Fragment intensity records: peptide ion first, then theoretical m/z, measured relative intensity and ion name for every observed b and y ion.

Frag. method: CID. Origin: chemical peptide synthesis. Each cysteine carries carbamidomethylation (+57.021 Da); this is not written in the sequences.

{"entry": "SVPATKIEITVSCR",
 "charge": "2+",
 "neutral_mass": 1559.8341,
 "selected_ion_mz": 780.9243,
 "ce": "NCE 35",
 "msms": [[422.182,40,"y3"],[521.250,40,"y4"],[553.305,20,"y9^2+"],[603.829,30,"y10^2+"],[622.298,80,"y5"],[687.874,999,"y12^2+"],[697.424,30,"b7"],[735.382,70,"y6"],[737.408,20,"y13^2+"],[826.467,10,"b8"],[864.424,130,"y7"],[939.551,20,"b9"],[977.508,170,"y8"],[1040.599,20,"b10"],[1105.603,40,"y9"],[1206.651,20,"y10"],[1277.688,10,"y11"],[1374.741,30,"y12"]]}

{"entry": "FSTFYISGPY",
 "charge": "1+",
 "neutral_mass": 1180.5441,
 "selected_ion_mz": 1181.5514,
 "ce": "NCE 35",
 "msms": [[336.155,20,"y3"],[423.187,60,"y4"],[483.224,20,"b4"],[536.271,270,"y5"],[646.287,130,"b5"],[699.335,300,"y6"],[759.371,440,"b6"],[846.403,370,"y7"],[903.425,999,"b8"],[947.451,120,"y8"],[1000.477,879,"b9"],[1034.483,20,"y9"]]}

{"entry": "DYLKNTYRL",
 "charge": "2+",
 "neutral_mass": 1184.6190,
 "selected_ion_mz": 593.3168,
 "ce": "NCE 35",
 "msms": [[279.098,290,"b2"],[288.203,30,"y2"],[392.182,80,"b3"],[397.730,260,"y6^2+"],[451.266,90,"y3"],[454.272,360,"y7^2+"],[520.277,20,"b4"],[527.769,230,"b8^2+"],[535.803,819,"y8^2+"],[552.314,200,"y4"],[634.320,50,"b5"],[666.357,999,"y5"],[735.367,20,"b6"],[794.452,500,"y6"],[907.536,130,"y7"]]}

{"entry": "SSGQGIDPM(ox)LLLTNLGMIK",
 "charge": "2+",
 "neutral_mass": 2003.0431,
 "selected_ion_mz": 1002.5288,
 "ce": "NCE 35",
 "msms": [[360.151,30,"b4"],[391.237,20,"y3"],[417.173,20,"b5"],[448.259,70,"y4"],[530.257,70,"b6"],[561.343,40,"y5"],[631.864,10,"y11^2+"],[645.284,230,"b7"],[675.386,110,"y6"],[680.391,80,"y12^2+"],[742.337,30,"b8"],[776.433,290,"y7"],[794.446,20,"y14^2+"],[822.957,30,"y15^2+"],[886.986,50,"y16^2+"],[889.518,390,"y8"],[915.497,210,"y17^2+"],[959.013,120,"y18^2+"],[1115.686,270,"y10"],[1228.624,120,"b12"],[1262.721,30,"y11"],[1329.672,50,"b13"],[1359.774,999,"y12"],[1443.715,20,"b14"],[1474.801,649,"y13"],[1556.799,50,"b15"],[1587.885,40,"y14"],[1613.820,10,"b16"],[1644.906,110,"y15"],[1744.861,30,"b17"],[1829.986,10,"y17"],[1857.945,20,"b18"]]}

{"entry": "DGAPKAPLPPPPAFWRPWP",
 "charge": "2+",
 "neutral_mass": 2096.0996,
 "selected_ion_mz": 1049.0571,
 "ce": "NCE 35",
 "msms": [[469.241,30,"b5"],[540.278,100,"b6"],[555.304,10,"y4"],[637.330,10,"b7"],[674.353,70,"y11^2+"],[741.383,20,"y5"],[750.414,170,"b8"],[779.422,20,"y13^2+"],[814.940,20,"y14^2+"],[847.467,30,"b9"],[849.959,40,"b16^2+"],[888.452,40,"y6"],[927.514,320,"y16^2+"],[944.520,20,"b10"],[959.489,20,"y7"],[963.033,90,"y17^2+"],[991.544,999,"y18^2+"],[1056.541,20,"y8"],[1153.594,30,"y9"],[1209.663,10,"b13"],[1250.647,90,"y10"],[1347.700,749,"y11"],[1460.784,30,"y12"],[1542.810,20,"b15"],[1557.837,599,"y13"],[1628.874,120,"y14"]]}

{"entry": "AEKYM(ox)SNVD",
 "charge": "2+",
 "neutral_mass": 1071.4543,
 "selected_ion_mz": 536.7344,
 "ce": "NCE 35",
 "msms": [[201.087,80,"b2"],[233.113,90,"y2"],[329.182,50,"b3"],[347.156,10,"y3"],[420.681,110,"b7^2+"],[434.188,130,"y4"],[470.216,999,"b8^2+"],[492.245,40,"b4"],[501.216,30,"y8^2+"],[581.224,30,"y5"],[639.281,230,"b5"],[726.313,50,"b6"],[744.287,90,"y6"],[840.356,150,"b7"],[872.382,210,"y7"],[939.424,70,"b8"]]}

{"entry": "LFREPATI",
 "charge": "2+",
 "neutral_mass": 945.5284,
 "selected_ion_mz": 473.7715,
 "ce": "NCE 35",
 "msms": [[233.150,480,"y2"],[261.160,90,"b2"],[273.655,10,"b4^2+"],[304.187,30,"y3"],[343.695,20,"y6^2+"],[357.700,50,"b6^2+"],[401.239,120,"y4"],[408.224,999,"b7^2+"],[417.261,190,"b3"],[530.282,40,"y5"],[546.303,170,"b4"],[643.356,40,"b5"],[686.383,390,"y6"],[714.393,679,"b6"],[815.441,589,"b7"],[833.452,60,"y7"]]}

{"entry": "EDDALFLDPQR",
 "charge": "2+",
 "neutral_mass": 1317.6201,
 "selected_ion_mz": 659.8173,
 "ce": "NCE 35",
 "msms": [[245.077,50,"b2"],[314.674,30,"y5^2+"],[360.104,120,"b3"],[388.208,10,"y6^2+"],[400.230,480,"y3"],[431.141,210,"b4"],[444.751,20,"y7^2+"],[480.269,30,"y8^2+"],[515.257,979,"y4"],[537.783,40,"y9^2+"],[544.225,539,"b5"],[595.296,50,"y10^2+"],[628.341,709,"y5"],[691.293,380,"b6"],[775.410,999,"y6"],[804.377,729,"b7"],[888.494,260,"y7"],[919.404,280,"b8"],[959.531,60,"y8"],[1016.457,10,"b9"],[1074.558,70,"y9"],[1144.516,50,"b10"]]}

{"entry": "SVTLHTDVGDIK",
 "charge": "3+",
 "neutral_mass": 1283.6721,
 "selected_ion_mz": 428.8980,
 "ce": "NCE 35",
 "msms": [[187.108,90,"b2"],[260.197,120,"y2"],[401.239,10,"b4"],[442.727,30,"y8^2+"],[499.269,40,"y9^2+"],[513.249,40,"b10^2+"],[549.793,999,"y10^2+"]]}

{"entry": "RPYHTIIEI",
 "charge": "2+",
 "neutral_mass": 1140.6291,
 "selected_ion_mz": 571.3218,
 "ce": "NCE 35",
 "msms": [[254.161,20,"b2"],[261.145,30,"y2"],[328.169,20,"b5^2+"],[374.229,50,"y3"],[384.711,120,"b6^2+"],[417.224,10,"b3"],[441.253,190,"b7^2+"],[487.313,20,"y4"],[493.271,20,"y8^2+"],[505.775,999,"b8^2+"],[554.283,260,"b4"],[655.331,30,"b5"],[725.419,20,"y6"],[768.415,210,"b6"],[881.499,220,"b7"],[888.483,20,"y7"],[1010.542,30,"b8"]]}

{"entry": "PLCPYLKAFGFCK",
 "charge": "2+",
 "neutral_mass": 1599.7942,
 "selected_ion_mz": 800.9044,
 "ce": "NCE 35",
 "msms": [[307.143,40,"y2"],[371.175,220,"b3"],[454.212,20,"y3"],[468.228,10,"b4"],[485.763,40,"y8^2+"],[511.233,90,"y4"],[567.294,40,"y9^2+"],[615.821,80,"y10^2+"],[631.291,40,"b5"],[658.302,90,"y5"],[695.836,999,"y11^2+"],[727.852,30,"b12^2+"],[729.339,180,"y6"],[744.375,120,"b6"],[752.378,120,"y12^2+"],[857.434,180,"y7"],[872.470,50,"b7"],[943.507,50,"b8"],[970.518,60,"y8"],[1090.575,70,"b9"],[1133.581,40,"y9"],[1147.597,20,"b10"],[1230.634,849,"y10"],[1294.665,70,"b11"],[1390.665,100,"y11"],[1454.696,30,"b12"]]}

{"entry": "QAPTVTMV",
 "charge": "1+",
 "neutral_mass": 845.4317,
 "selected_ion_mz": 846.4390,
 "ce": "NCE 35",
 "msms": [[350.174,10,"y3"],[449.243,10,"y4"],[497.272,170,"b5"],[598.320,150,"b6"],[647.343,999,"y6"],[718.380,20,"y7"],[729.360,440,"b7"]]}